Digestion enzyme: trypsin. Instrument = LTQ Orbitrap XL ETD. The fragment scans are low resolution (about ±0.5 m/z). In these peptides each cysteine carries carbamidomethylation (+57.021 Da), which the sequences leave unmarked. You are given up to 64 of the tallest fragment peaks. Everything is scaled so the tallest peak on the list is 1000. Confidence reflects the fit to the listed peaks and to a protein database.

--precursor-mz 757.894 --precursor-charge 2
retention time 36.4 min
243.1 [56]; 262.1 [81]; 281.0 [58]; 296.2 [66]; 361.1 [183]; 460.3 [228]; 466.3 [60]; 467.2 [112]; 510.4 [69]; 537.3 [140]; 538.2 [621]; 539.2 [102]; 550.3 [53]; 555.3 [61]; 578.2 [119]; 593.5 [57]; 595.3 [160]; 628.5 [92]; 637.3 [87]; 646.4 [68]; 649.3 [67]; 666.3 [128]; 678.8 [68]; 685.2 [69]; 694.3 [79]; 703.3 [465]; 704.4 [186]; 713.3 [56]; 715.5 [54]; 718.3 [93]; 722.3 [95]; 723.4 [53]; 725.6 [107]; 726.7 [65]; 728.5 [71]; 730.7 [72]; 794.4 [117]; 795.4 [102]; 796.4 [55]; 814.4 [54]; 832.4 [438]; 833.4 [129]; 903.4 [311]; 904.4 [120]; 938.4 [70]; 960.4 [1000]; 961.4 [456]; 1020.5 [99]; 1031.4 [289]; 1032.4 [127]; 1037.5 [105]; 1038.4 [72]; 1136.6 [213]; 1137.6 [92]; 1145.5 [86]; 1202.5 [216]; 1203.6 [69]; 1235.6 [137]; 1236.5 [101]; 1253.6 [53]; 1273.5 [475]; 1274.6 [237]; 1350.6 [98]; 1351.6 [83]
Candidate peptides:
1. QIAGNAGAEGSVVVDK (confidence 0.99)
Formula: C63H107N19O24
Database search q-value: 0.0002
Interpreted peaks:
243.1 [56] = n/a; 262.1 [81] = y2; 281.0 [58] = n/a; 296.2 [66] = b3-NH3; 361.1 [183] = y3; 460.3 [228] = y4; 466.3 [60] = b5-H2O; 467.2 [112] = b5-NH3; 510.4 [69] = n/a; 537.3 [140] = b6-H2O; 538.2 [621] = b6-NH3; 539.2 [102] = b6-NH3 13C; 550.3 [53] = n/a; 555.3 [61] = b6; 578.2 [119] = n/a; 593.5 [57] = n/a; 595.3 [160] = b7-NH3; 628.5 [92] = n/a; 637.3 [87] = y14++; 646.4 [68] = y6; 649.3 [67] = n/a; 666.3 [128] = b8-NH3; 678.8 [68] = n/a; 685.2 [69] = n/a; 694.3 [79] = n/a; 703.3 [465] = y7; 704.4 [186] = y7 13C; 713.3 [56] = n/a; 715.5 [54] = n/a; 718.3 [93] = n/a; 722.3 [95] = n/a; 723.4 [53] = n/a; 725.6 [107] = n/a; 726.7 [65] = n/a; 728.5 [71] = n/a; 730.7 [72] = n/a; 794.4 [117] = b9-H2O; 795.4 [102] = n/a; 796.4 [55] = n/a; 814.4 [54] = y8-H2O; 832.4 [438] = y8; 833.4 [129] = y8 13C; 903.4 [311] = y9; 904.4 [120] = y9 13C; 938.4 [70] = b11-H2O; 960.4 [1000] = y10; 961.4 [456] = y10 13C; 1020.5 [99] = n/a; 1031.4 [289] = y11; 1032.4 [127] = y11 13C; 1037.5 [105] = b12-H2O; 1038.4 [72] = n/a; 1136.6 [213] = b13-H2O; 1137.6 [92] = b13-H2O 13C; 1145.5 [86] = y12; 1202.5 [216] = y13; 1203.6 [69] = y13 13C; 1235.6 [137] = b14-H2O; 1236.5 [101] = n/a; 1253.6 [53] = b14; 1273.5 [475] = y14; 1274.6 [237] = y14 13C; 1350.6 [98] = b15-H2O; 1351.6 [83] = b15-H2O 13C